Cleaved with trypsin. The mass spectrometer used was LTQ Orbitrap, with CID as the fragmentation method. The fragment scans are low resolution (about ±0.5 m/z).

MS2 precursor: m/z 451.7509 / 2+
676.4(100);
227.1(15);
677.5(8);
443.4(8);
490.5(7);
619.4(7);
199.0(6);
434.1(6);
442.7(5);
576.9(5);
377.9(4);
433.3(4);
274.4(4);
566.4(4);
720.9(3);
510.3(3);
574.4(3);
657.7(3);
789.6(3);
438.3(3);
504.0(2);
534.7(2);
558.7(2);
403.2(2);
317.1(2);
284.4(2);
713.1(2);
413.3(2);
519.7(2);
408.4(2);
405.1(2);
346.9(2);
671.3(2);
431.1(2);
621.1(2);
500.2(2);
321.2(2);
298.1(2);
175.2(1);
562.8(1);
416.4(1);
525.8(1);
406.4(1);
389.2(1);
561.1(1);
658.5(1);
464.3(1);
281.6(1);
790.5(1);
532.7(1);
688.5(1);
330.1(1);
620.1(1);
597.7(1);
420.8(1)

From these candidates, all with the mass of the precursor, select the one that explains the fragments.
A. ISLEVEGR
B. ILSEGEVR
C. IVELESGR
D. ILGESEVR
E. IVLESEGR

ILGESEVR, choice D. b and y ions with a match: 4 for A, 8 for B, 5 for C, 11 for D and 4 for E.

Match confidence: 99%
Fragment matches: b(2) at 227.1 | y(2) at 274.4 | b(3) at 284.4 | y(3) at 403.2 | y(4) at 490.5 | y(5) at 619.4 | y(6) at 676.4 | y(6) isotope at 677.5 | y(7) at 789.6 | y(7) isotope at 790.5